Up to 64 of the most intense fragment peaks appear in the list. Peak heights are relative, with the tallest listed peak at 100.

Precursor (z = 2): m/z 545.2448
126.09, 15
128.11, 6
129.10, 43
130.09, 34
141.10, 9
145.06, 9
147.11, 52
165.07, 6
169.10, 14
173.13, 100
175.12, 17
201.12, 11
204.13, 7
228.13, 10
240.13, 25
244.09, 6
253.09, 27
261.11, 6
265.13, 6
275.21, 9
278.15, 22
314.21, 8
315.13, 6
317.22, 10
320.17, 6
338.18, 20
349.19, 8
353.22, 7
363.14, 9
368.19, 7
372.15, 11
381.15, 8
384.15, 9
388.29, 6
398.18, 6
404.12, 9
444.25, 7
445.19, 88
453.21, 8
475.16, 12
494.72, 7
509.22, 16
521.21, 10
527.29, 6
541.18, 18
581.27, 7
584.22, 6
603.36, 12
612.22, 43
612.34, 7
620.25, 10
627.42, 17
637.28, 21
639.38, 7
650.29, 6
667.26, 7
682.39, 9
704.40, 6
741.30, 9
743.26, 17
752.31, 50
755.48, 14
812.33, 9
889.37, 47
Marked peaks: y1 at 147.11, y2 at 278.15, y3 at 349.19, y4 at 509.22, y5 at 637.28, y6 at 752.31, y7 at 889.37, y7 2+ at 445.19, y8 2+ at 494.72, b2 at 201.12, b3 at 338.18, b4 at 453.21, b5 at 581.27, b6 at 741.30, b7 at 812.33, y1-H2O at 129.10, y1-NH3 at 130.09, y5-NH3 at 620.25, b3-H2O at 320.17, a2 at 173.13, internal DQ at 244.09, internal HD at 253.09, internal HDQ at 381.15, internal DQC[Carbamidomethyl] at 404.12, internal DQC[Carbamidomethyl]A at 475.16, internal HDQC[Carbamidomethyl] at 541.18
Call: TVHDQC[Carbamidomethyl]AMK
How sure: 99%
Mods: carbamidomethylation on C6; Elemental formula: C43H72N14O15S2; Calculated monoisotopic mass: 1088.4743 Da; Error: +0.7 ppm; Share of listed intensity explained: 62%; Bond coverage: 8 of 8; Protein: Diacylglycerol kinase alpha (DGKA, P23743); Position in protein: 241-249; Protein's organism: Homo sapiens; Precursor neutral mass: 1088.475 Da

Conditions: Organism: Homo sapiens. The sample: clinical group: histologically normal; time: adult; material: CD4+ T cells; extract: basic reversed-phase peptide fractionation; method: basic reversed-phase fractionation, LTQ Orbitrap Elite; fraction: 24. Fragmentation = HCD.